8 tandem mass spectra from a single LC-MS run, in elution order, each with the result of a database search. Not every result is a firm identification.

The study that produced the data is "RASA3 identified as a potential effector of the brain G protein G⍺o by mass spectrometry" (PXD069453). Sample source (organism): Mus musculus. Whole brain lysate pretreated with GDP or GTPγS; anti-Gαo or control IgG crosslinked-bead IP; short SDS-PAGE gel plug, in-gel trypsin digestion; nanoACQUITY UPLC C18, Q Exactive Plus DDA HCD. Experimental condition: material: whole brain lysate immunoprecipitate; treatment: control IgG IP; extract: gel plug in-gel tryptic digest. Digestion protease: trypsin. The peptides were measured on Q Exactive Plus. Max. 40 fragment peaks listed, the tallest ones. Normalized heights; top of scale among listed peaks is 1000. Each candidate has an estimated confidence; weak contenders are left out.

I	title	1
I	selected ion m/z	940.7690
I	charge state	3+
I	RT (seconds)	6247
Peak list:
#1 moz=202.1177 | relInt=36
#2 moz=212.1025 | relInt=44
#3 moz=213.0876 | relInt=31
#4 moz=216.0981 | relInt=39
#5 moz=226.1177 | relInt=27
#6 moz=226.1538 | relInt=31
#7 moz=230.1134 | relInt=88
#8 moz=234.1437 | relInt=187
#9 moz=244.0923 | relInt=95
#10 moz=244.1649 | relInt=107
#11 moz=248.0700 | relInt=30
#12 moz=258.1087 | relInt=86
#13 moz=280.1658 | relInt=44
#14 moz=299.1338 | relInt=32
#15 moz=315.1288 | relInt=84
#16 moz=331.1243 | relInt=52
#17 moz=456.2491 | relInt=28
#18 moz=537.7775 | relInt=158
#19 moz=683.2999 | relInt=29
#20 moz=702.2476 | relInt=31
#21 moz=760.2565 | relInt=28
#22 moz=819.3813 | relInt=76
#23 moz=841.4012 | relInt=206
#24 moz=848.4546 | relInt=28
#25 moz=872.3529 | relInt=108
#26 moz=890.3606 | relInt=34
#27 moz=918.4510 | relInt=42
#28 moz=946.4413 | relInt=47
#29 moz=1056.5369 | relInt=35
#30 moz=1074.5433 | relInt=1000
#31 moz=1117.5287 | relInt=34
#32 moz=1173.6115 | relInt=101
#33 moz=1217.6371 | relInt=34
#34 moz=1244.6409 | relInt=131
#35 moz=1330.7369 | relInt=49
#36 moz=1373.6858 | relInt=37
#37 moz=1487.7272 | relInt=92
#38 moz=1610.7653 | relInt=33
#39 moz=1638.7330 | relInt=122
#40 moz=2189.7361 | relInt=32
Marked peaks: 234.14 = y2 +SK; 848.45 = y7; 1074.54 = y9 +PE; 537.78 = y9++; 1173.61 = y10 +V; 1244.64 = y11 +A; 1373.69 = y12 +E; 1487.73 = y13 +N; 230.11 = b2 +QT; 890.36 = b8; 1056.54 = y9-H2O; 212.10 = b2-H2O; 213.09 = b2-NH3; 299.13 = b3-H2O; 702.25 = b6-H2O; 760.26 = b7-NH3; 872.35 = b8-H2O; 202.12 = a2; 216.10 = internal SQ; 244.09 = internal QD; 248.07 = internal SC[Carbamidomethyl]; 315.13 = internal NEA; 331.12 = internal SQD
Proposed peptides:
1. QTSC[Carbamidomethyl]QDGLSQDLNEAVPETERLDSK | 90%
Error: -1.0 ppm

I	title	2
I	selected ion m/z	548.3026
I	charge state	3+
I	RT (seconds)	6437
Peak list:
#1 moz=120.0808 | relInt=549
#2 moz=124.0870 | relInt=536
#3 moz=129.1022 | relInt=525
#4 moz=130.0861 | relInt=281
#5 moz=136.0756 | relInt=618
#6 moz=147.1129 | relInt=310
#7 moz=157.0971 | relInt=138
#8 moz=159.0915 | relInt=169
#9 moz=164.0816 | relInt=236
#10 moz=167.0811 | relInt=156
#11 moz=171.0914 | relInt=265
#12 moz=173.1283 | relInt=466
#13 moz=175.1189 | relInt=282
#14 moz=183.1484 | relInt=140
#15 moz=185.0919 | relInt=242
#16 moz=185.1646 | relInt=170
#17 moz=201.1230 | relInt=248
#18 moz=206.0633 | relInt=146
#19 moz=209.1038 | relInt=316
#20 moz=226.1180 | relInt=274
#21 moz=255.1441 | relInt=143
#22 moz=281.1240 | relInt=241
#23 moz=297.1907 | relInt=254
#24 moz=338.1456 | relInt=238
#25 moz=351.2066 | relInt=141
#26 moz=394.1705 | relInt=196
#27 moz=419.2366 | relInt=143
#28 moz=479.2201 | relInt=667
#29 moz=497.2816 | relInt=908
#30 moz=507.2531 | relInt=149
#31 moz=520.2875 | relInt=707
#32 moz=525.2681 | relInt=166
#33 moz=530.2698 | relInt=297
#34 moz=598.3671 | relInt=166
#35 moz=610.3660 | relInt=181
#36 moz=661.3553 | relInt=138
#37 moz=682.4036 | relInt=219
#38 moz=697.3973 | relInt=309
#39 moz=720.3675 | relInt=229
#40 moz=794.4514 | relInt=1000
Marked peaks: 175.12 = y1 +R; 497.28 = y4 +PQP; 610.37 = y5 +L; 697.40 = y6 +S; 794.45 = y7 +P; 525.27 = b6; 255.14 = y2-NH3; 394.17 = b5-H2O; 507.25 = b6-H2O; 226.12 = internal AGP
Proposed peptides:
1. EAGPGIPAGVPSLPQPR | 90%
Error: +1.3 ppm

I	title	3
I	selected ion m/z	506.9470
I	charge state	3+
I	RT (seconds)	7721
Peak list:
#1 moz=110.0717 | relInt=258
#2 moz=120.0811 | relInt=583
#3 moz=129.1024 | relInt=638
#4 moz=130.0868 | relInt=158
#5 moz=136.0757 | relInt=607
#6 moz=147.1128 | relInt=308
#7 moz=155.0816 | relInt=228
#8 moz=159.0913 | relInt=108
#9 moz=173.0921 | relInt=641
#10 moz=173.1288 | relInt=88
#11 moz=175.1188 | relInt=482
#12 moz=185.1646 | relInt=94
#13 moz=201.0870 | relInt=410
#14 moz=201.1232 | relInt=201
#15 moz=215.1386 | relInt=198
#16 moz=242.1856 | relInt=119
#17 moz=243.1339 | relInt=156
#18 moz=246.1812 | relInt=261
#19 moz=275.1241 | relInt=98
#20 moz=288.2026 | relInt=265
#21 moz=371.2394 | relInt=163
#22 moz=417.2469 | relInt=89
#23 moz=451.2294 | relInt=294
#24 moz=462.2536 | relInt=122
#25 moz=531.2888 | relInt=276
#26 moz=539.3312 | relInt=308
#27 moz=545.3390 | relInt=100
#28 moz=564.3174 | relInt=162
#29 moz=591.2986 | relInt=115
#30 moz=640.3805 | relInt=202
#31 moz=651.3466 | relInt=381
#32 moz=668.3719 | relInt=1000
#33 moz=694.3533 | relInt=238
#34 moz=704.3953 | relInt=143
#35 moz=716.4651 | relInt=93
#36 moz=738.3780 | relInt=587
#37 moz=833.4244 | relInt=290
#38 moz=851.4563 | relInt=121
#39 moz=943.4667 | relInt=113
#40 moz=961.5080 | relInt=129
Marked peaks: 175.12 = y1 +R; 451.23 = y3 +FE; 564.32 = y4 +L; 651.35 = y5 +S; 738.38 = y6 +S; 851.46 = y7 +I; 371.24 = b3 +RIT; 539.33 = b5 +PA; 668.37 = b6 +E; 640.38 = a6; 120.08 = imm(F)
Proposed peptides:
1. RITPAEISSLFER | 99%
Error: -0.7 ppm

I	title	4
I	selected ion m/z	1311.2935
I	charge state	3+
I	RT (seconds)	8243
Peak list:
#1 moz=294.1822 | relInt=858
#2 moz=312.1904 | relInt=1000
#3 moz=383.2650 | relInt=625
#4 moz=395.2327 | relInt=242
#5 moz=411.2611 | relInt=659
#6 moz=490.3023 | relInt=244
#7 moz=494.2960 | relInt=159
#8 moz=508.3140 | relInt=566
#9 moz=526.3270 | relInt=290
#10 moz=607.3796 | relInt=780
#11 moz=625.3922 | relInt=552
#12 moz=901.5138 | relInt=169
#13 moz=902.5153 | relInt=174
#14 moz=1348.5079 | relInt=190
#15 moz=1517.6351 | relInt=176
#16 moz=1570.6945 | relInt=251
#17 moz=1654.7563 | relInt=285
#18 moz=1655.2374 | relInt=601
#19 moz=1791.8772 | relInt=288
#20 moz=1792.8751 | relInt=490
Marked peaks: 901.51 = y9; 1791.88 = y17; 312.19 = b3 +TLP; 526.33 = b5 +TL; 625.39 = b6 +V; 294.18 = b3-H2O; 395.23 = b4-H2O; 508.31 = b5-H2O; 607.38 = b6-H2O; 411.26 = internal PTLV; 902.52 = y9 iso1; 1792.88 = y17 iso1
Proposed peptides:
1. TLPTLVPAPPSAEDESAFSDDFPSSLDEDSKEGGAKPK | 60%

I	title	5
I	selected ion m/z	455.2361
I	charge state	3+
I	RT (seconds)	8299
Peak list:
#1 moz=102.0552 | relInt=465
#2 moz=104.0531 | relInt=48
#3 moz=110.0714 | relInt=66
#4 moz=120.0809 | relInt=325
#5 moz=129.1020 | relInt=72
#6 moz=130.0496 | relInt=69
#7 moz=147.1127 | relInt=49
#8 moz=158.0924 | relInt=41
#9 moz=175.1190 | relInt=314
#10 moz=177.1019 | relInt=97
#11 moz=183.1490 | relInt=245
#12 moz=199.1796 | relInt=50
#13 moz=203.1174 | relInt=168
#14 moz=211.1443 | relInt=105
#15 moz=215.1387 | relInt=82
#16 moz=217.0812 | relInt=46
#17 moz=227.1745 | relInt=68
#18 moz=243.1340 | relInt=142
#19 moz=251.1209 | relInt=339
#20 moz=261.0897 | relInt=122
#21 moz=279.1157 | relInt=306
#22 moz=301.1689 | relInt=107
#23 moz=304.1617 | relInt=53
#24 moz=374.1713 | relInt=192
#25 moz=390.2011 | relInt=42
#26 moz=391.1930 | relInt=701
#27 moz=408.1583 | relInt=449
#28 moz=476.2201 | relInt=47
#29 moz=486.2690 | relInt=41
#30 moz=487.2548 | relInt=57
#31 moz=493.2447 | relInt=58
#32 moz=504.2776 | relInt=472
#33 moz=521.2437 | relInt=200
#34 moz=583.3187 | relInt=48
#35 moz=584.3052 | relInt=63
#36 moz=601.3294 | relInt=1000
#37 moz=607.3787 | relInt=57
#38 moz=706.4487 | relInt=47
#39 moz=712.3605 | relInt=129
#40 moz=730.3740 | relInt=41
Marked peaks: 175.12 = y1 +R; 304.16 = y2 +E; 391.19 = y3 +S; 504.28 = y4 +L; 601.33 = y5 +P; 301.17 = y5++; 730.37 = y6 +E; 279.12 = b2 +FM; 408.16 = b3 +E; 521.24 = b4 +L; 158.09 = y1-NH3; 374.17 = y3-NH3; 486.27 = y4-H2O; 487.25 = y4-NH3; 583.32 = y5-H2O; 584.31 = y5-NH3; 712.36 = y6-H2O; 251.12 = a2; 493.24 = a4; 183.15 = internal PL-CO; 199.18 = internal LL-CO; 211.14 = internal PL; 215.14 = internal EL-CO; 217.08 = internal SE; 227.17 = internal LL; 243.13 = internal EL; 261.09 = internal ME; 102.06 = imm(E); 104.05 = imm(M); 120.08 = imm(F)
Proposed peptides:
1. FMELLEPLSER | 99%
Error: +0.8 ppm

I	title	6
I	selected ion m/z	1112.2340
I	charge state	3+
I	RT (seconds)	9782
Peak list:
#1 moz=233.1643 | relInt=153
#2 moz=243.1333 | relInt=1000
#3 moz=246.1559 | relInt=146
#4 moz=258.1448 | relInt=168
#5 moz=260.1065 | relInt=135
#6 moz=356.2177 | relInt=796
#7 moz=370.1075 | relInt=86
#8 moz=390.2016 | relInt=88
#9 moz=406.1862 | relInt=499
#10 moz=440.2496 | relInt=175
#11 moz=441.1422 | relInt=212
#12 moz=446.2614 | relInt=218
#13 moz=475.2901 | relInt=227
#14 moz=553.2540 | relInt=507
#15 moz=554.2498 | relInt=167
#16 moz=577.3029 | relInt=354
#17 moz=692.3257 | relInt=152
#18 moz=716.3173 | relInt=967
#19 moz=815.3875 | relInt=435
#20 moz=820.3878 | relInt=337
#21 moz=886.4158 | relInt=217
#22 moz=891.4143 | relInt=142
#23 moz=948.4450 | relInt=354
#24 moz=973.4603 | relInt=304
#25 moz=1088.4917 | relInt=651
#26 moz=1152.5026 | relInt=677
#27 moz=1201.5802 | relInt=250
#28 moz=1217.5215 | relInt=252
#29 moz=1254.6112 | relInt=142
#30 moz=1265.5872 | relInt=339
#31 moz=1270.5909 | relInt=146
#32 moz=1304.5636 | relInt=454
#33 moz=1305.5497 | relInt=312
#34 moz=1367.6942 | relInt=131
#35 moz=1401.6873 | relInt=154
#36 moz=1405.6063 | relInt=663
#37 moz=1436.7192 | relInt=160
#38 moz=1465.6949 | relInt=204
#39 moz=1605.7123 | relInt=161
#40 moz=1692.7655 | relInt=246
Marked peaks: 446.26 = y4; 577.30 = y5 +M; 692.33 = y6 +D; 820.39 = y8 +GA; 891.41 = y9 +A; 948.45 = y10 +G; 1152.50 = y12 +GM[Oxidation]; 1265.59 = y13 +I; 1465.69 = y15 +SI; 243.13 = b2 +LE; 356.22 = b3 +L; 258.14 = y2-H2O; 1201.58 = y13-CH4SO; 390.20 = internal ELF
Proposed peptides:
1. LELFPVELEKDSEGLGISIIGM[Oxidation]GAGADMGLEK | 90%
Error: +2.3 ppm
Likely interfering peptide: ATLTADTSSSTAYMQLSSLTSEDSAVYFC[Carbamidomethyl]AR (3+), giving 246.16 = y2; 406.19 = y3; 553.25 = y4; 716.32 = y5; 815.39 = y6; 973.46 = y8; 1217.52 = y10; 1304.56 = y11; 1405.61 = y12; 1605.71 = y14

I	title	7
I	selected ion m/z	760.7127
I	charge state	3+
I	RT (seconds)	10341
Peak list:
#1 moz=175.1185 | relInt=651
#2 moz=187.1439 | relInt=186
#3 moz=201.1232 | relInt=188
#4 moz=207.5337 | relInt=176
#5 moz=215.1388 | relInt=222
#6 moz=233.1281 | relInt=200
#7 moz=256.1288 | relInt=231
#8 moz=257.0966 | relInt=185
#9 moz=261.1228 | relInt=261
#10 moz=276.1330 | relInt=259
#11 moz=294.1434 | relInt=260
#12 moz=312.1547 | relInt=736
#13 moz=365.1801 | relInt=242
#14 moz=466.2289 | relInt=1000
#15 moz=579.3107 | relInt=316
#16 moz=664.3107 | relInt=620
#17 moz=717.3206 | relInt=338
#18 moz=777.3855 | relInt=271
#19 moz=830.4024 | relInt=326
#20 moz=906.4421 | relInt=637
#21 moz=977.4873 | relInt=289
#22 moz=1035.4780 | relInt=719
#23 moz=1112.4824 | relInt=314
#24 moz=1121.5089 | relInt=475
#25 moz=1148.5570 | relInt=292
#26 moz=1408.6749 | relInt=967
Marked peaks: 175.12 = y1 +R; 664.31 = y5; 777.39 = y6 +I; 906.44 = y7 +E; 1035.48 = y8 +E; 1148.56 = y9 +I; 1408.67 = y11 +PY; 312.15 = b3 +[Gln->pyro-Glu]-QVT; 294.14 = b3-H2O; 365.18 = b4-H2O; 466.23 = b5-H2O; 579.31 = b6-H2O; 187.14 = internal TL-CO; 201.12 = internal VT; 215.14 = internal TL; 233.13 = internal PY-CO; 261.12 = internal PY; 276.13 = internal FQ
Proposed peptides:
1. [Gln->pyro-Glu]-QVTATLFQPYIEEIC[Carbamidomethyl]ESLR | 90%
Error: +0.8 ppm

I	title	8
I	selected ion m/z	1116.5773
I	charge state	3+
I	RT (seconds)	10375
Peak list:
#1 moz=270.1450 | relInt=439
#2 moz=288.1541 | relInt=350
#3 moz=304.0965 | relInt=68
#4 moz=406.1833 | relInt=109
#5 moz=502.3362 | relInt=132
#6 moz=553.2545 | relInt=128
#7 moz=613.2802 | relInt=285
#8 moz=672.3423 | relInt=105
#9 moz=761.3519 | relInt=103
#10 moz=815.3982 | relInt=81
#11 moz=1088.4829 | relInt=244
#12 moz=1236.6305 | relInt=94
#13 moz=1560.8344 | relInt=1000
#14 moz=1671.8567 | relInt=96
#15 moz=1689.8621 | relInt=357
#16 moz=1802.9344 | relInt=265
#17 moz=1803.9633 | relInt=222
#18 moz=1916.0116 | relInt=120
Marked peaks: 502.34 = y4; 1236.63 = y10; 1560.83 = y13 +PLN; 1689.86 = y14 +E; 1802.93 = y15 +L; 1916.01 = y16 +L; 288.15 = b3 +SSL; 761.35 = b7; 1671.86 = y14-H2O; 270.15 = b3-H2O; 613.28 = b6-NH3; 304.10 = internal GDM
Proposed peptides:
1. SSLLDNMIGVGDMVLLEPLNEETFIDNLKK | 90%
Error: +1.8 ppm